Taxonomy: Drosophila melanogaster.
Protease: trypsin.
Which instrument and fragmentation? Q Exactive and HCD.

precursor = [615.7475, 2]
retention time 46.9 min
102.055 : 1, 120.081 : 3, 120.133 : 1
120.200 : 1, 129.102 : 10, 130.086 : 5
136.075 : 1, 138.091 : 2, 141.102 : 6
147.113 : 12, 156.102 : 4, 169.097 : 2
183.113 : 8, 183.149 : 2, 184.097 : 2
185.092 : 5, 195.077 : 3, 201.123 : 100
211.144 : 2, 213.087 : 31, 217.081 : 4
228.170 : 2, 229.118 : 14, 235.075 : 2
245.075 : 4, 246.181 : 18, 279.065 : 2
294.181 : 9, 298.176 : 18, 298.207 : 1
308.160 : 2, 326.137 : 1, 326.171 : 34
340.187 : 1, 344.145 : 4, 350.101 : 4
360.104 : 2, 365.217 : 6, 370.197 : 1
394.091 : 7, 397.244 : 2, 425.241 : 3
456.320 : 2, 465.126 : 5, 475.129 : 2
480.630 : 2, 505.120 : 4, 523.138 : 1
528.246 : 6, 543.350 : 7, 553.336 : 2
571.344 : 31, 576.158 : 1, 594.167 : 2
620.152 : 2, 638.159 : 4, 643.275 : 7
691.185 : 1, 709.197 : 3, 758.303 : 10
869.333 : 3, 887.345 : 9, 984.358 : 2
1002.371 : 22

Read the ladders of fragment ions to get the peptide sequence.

With a charge of 2+, the precursor at m/z 615.7475 amounts to 1229.480 Da as a neutral molecule.

The y ladder begins at 19.018 (water plus a proton) and is read from the C-terminus:
y1 147.113: +128.095 = K
y2 294.181: +147.068 = F
y3 365.217: +71.036 = A
y4 528.246: +163.029 = M(+31.99)
y5 643.275: +115.029 = D
y6 758.303: +115.028 = D
y7 887.345: +129.042 = E
y8 1002.371: +115.026 = D
Going from the last y ion to the whole peptide (MH+): 228.12 = a gap that could be D + L/I, or E + V

Reading the b ions from the N-terminus, with a proton (1.007) as the start:
b2 229.118: +228.111 = a gap that could be D + L/I, or E + V, or M + P
b3 344.145: +115.027 = D

Together the steps give [228.111 Da]DEDDM(diox)AFK, with each open stretch written as its mass.

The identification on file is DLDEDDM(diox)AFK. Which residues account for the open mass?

- DL: calculated 228.111, observed 228.111
Calculated mass 1229.476 Da; observed 1229.480 Da.

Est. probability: 90%
Peak identities:
102.055	immonium E
120.081	immonium F
129.102	y1-H2O+
130.086	y1-NH3+
147.113	y1+
201.123	a2+
217.081	internal DE-CO
229.118	b2+
235.075	internal M(diox)A
245.075	internal DE
279.065	internal DM(diox)
294.181	y2+
326.137	b3-H2O+
344.145	b3+
350.101	internal DM(diox)A
360.104	internal DED
365.217	y3+
394.091	internal DDM(diox)
465.126	internal DDM(diox)A
475.129	internal DEDD
528.246	y4+
643.275	y5+
758.303	y6+
869.333	y7-H2O+
887.345	y7+
984.358	y8-H2O+
1002.371	y8+